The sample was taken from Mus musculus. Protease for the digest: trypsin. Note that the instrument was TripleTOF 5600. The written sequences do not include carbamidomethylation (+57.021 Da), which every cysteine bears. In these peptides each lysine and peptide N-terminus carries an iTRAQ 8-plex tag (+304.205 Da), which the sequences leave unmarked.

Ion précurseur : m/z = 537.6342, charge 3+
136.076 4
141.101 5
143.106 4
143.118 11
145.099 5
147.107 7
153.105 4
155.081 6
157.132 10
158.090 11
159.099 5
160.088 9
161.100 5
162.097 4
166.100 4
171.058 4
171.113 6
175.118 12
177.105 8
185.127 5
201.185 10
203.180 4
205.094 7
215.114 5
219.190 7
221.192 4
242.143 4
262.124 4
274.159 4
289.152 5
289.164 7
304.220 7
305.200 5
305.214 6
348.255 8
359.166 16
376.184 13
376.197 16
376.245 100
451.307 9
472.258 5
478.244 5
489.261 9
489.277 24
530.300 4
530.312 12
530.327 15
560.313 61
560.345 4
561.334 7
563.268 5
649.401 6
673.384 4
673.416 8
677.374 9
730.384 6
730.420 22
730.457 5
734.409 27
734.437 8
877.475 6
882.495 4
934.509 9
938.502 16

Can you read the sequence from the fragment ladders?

Neutral precursor mass: 1609.881 Da, from m/z 537.6342 at charge 3+.

Reading the y ions from the C-terminus, with water plus a proton (19.018) as the start:
y1 175.118: +156.100 = R
y 289.164: +114.046 = a gap consistent with N, or G + G
y 376.197: +87.033 = S
y 489.277: +113.080 = L/I
y 560.313: +71.036 = A
y 730.420: +170.107 = a gap consistent with A + V, or G + L/I
y 877.475: +147.055 = F
y 934.509: +57.034 = G
Beyond the last y ion, up to the whole peptide (MH+): 676.38 = a gap consistent with W + W, after taking off the terminal +304.21

Beginning at a proton (1.007), read the b ions from the N-terminus:
b1 376.245: +375.238 = A with the terminal +304.21
b3 530.327: +154.082 = a gap consistent with G + P
b5 734.409: +204.082 = a gap consistent with F + G
b7 938.502: +204.093 = a gap consistent with F + G

Given the precursor mass, the b ion at 530.327 and the y ion at 934.509 break bonds that are 147.06 apart: F
Given the precursor mass, the b ion at 938.502 and the y ion at 730.420 break bonds that are 57.03 apart: G
Given the precursor mass, the b ion at 938.502 and the y ion at 560.313 break bonds that are 113.08 apart: L/I

What the steps support is A<154.082>FGFGLALS<114.046>R; they leave the rest open. Each L may be isoleucine.

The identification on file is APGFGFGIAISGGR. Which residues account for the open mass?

154.082: PG, 154.074 by calculation
114.046: GG, 114.043 by calculation
Peptide mass: 1609.888 Da (calculated).

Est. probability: 99%
Ion assignments: 175.12 y1+; 289.16 y3+; 376.20 y4+; 489.28 y5+; 560.31 y6+; 730.42 y8+; 877.48 y9+; 934.51 y10+; 376.25 b1+; 530.33 b3+; 734.41 b5+; 938.50 b7+; 158.09 y1-NH3+; 215.11 y2-NH3+; 359.17 y4-NH3+; 472.26 y5-NH3+; 348.26 a1+; 143.12 internal-GI-CO; 155.08 internal-PG; 157.13 internal-IA-CO; 171.11 internal-GI; 185.13 internal-IA; 305.21 tag ion